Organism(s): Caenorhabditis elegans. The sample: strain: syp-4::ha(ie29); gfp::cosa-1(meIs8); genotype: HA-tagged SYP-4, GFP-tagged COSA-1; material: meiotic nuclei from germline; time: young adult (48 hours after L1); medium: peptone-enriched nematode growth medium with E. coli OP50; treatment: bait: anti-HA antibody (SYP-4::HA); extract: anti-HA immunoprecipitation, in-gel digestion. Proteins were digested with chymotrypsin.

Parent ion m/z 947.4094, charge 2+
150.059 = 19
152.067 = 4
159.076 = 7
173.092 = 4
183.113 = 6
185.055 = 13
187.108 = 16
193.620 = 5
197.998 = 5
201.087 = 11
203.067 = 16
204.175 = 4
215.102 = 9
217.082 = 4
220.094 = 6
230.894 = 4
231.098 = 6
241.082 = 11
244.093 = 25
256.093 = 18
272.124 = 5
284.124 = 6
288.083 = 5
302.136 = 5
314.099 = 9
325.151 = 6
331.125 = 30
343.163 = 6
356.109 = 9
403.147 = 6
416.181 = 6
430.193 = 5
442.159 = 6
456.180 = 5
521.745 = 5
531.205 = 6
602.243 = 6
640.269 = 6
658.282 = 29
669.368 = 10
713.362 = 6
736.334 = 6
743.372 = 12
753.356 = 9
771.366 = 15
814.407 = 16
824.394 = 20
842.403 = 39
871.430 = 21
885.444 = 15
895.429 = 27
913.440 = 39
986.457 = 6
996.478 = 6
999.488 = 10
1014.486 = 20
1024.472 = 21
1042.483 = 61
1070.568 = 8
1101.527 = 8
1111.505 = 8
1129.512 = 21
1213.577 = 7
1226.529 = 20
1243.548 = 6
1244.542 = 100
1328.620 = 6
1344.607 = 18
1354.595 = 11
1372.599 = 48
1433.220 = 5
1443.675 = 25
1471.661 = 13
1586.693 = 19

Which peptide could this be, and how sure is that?
EEDQRIAAESDQVDSAM (99%)

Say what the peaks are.
1244.542  b11
1042.483  b9
1372.599  b12
842.403  b7
913.440  b8
331.125  int. SDQ
658.282  b5
895.429  b8-H2O
244.093  int. DQ
1443.675  a13
1129.512  b10
1024.472  b9-H2O
824.394  b7-H2O
1014.486  a9
1226.529  b11-H2O
150.059  y1
1586.693  b14
1344.607  a12
203.067  int. SD
187.108  int. VD-CO
814.407  a7
771.366  b6
885.444  a8
1471.661  b13
185.055  int. SD-H2O
743.372  a6
241.082  b2-H2O
201.087  int. AE
1354.595  b12-H2O
753.356  b6-H2O
356.109  b3-H2O
215.102  int. VD
1101.527  a10
1111.505  b10-H2O
159.076  int. SA
736.334  b13 2+
403.147  int. AESD
231.098  a2
640.269  b5-H2O
284.124  int. VDS-H2O
343.163  int. DQV
272.124  int. AAE
430.193  int. SDQV
521.745  b9 2+
302.136  int. VDS
217.082  int. ES
173.092  int. AE-CO

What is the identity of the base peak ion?
m/z 1244.542 is assigned as b11, that is, the first 11 residues (EEDQRIAAESD), charge 1+.